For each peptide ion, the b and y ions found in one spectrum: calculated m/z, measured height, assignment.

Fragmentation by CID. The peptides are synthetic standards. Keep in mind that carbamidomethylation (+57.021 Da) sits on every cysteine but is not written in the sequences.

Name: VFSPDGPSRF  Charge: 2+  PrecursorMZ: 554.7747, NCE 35
```text
166.086;71 y1
247.144;3384 b2
282.150;1614 y5^2
322.187;174 y2
334.176;4084 b3
339.664;196 y6^2
409.219;106 y3
431.229;127 b4
431.706;10000 y8^2
472.235;961 b9^2
505.241;575 y9^2
506.272;1304 y4
546.256;53 b5
563.294;3699 y5
603.277;261 b6
678.321;754 y6
700.330;22 b7
775.373;8413 y7
787.362;64 b8
862.405;9517 y8
943.463;147 b9
1009.474;209 y9
```

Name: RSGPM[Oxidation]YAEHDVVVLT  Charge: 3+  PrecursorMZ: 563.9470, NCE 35
```text
233.150;506 y2
244.140;7 b2
273.129;14 b5^2
301.162;12 b3
332.218;126 y3
354.660;48 b6^2
390.179;97 b7^2
391.724;25 y7^2
398.215;3 b4
431.286;67 y4
454.700;87 b8^2
456.245;12 y8^2
491.764;15 y9^2
523.230;166 b9^2
530.355;60 y5
545.250;152 b5
573.295;6 y10^2
580.743;162 b10^2
630.277;316 b11^2
645.382;4 y6
679.812;2976 b12^2
695.340;11 y12^2
708.313;43 b6
729.346;10000 b13^2
767.366;3 y14^2
779.350;65 b7
782.441;5 y7
785.888;8984 b14^2
908.393;59 b8
911.483;7 y8
982.520;3 y9
1045.452;5 b9
```

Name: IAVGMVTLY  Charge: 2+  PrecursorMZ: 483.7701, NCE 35
```text
182.081;4824 y1
185.128;286 b2
284.197;311 b3
295.165;2100 y2
341.218;165 b4
396.213;7349 y3
472.259;10000 b5
495.281;8506 y4
571.327;7925 b6
626.322;374 y5
672.375;1351 b7
683.343;435 y6
782.412;348 y7
785.459;8633 b8
853.449;257 y8
```

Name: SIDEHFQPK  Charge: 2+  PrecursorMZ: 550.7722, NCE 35
```text
201.123;986 b2
244.166;3315 y2
260.150;35 y4^2
316.150;1119 b3
328.679;1152 y5^2
365.164;14 b6^2
372.224;1047 y3
393.201;950 y6^2
445.193;473 b4
450.714;10000 y7^2
477.719;229 b8^2
507.256;1122 y8^2
519.293;5283 y4
582.252;1663 b5
656.352;3330 y5
729.320;1790 b6
785.394;1713 y6
857.379;5078 b7
900.421;7036 y7
954.432;892 b8
```

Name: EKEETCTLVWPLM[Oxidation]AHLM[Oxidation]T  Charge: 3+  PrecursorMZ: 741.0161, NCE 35
```text
258.145;116 b2
259.126;46 y4^2
267.101;138 y2
309.142;20 b5^2
368.162;35 y6^2
380.185;262 y3
387.187;105 b3
389.158;53 b6^2
439.682;83 b7^2
473.230;4307 y8^2
496.224;721 b8^2
516.230;152 b4
517.244;415 y4
545.758;1882 b9^2
566.270;5415 y9^2
588.281;701 y5
615.804;677 y10^2
617.278;363 b5
638.798;5845 b10^2
672.346;405 y11^2
687.324;971 b11^2
722.870;1176 y12^2
735.316;60 y6
743.866;22 b12^2
777.308;203 b6
802.885;84 y13^2
817.384;493 b13^2
848.400;715 y7
852.902;180 b14^2
853.409;406 y14^2
878.356;200 b7
917.930;100 y15^2
945.453;10000 y8
977.974;243 b16^2
982.452;126 y16^2
991.440;1236 b8
1046.499;103 y17^2
1090.509;4573 b9
1131.533;2386 y9
1230.601;257 y10
1276.588;1702 b10
1343.685;7 y11
1444.733;3 y12
1486.725;7 b12
```

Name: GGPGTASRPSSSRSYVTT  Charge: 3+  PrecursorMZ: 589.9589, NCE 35
```text
212.103;107 b3
221.113;587 y2
269.124;338 b4
320.182;126 y3
342.675;302 b8^2
363.693;7 y6^2
370.172;871 b5
391.201;92 b9^2
434.717;87 b10^2
441.209;613 b6
478.233;91 b11^2
483.245;100 y4
521.749;115 b12^2
528.241;228 b7
542.767;455 y10^2
570.277;82 y5
599.800;85 b13^2
620.818;798 y11^2
643.316;188 b14^2
664.334;2826 y12^2
684.342;320 b8
699.852;4741 y13^2
724.847;1327 b15^2
726.378;103 y6
750.376;3177 y14^2
774.382;8606 b16^2
778.887;2030 y15^2
781.395;98 b9
813.410;51 y7
824.906;10000 b17^2
827.413;533 y16^2
868.427;11 b10
900.442;37 y8
955.459;9 b11
987.474;66 y9
1042.491;4 b12
1084.527;320 y10
1198.592;5 b13
```

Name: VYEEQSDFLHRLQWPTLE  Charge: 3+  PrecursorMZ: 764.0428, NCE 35
```text
261.145;451 y2
263.139;513 b2
362.192;58 y3
392.182;239 b3
459.245;1620 y4
521.224;152 b4
590.317;159 y9^2
645.324;891 y5
649.283;216 b5
702.831;171 b11^2
720.393;580 y11^2
736.315;621 b6
759.373;7 b12^2
773.383;47 y6
777.907;157 y12^2
821.423;813 y13^2
823.402;2415 b13^2
851.342;203 b7
885.452;978 y14^2
886.467;348 y7
916.442;6006 b14^2
949.973;2328 y15^2
964.968;432 b15^2
998.410;118 b8
1014.495;9990 y16^2
1015.492;10000 b16^2
1042.568;98 y8
1072.034;7651 b17^2
1096.026;1554 y17^2
1111.494;42 b9
1179.627;41 y9
1248.553;38 b10
1292.711;16 y10
1439.779;19 y11
1517.738;21 b12
1645.797;11 b13
```